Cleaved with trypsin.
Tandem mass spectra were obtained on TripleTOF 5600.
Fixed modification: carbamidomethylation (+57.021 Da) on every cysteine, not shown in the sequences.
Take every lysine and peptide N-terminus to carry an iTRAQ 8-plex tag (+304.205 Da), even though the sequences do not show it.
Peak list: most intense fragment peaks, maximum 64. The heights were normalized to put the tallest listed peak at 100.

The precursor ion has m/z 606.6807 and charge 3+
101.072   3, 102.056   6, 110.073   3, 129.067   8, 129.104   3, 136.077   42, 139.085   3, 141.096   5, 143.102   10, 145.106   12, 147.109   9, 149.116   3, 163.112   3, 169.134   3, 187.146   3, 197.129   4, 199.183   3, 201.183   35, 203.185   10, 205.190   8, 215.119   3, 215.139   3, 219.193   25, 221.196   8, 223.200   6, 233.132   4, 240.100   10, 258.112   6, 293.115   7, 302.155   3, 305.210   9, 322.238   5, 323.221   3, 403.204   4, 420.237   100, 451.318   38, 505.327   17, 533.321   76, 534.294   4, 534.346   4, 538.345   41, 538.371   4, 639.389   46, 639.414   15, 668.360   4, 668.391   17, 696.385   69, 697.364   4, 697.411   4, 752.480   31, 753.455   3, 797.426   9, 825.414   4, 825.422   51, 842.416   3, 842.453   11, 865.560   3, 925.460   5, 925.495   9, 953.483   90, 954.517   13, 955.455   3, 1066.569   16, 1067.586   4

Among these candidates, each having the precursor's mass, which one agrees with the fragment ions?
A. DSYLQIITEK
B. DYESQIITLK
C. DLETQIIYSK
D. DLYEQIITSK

DLYEQIITSK, option D.

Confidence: secure
Matched peaks:
451.318: y1
538.345: y2
639.389: y3
752.480: y4
865.560: y5
420.237: b1
533.321: b2
696.385: b3
825.422: b4
953.483: b5
1066.569: b6
505.327: a2
668.391: a3
797.426: a4
925.495: a5
197.129: int. IT-H2O
215.139: int. IT
136.077: immonium Y
305.210: cleaved tag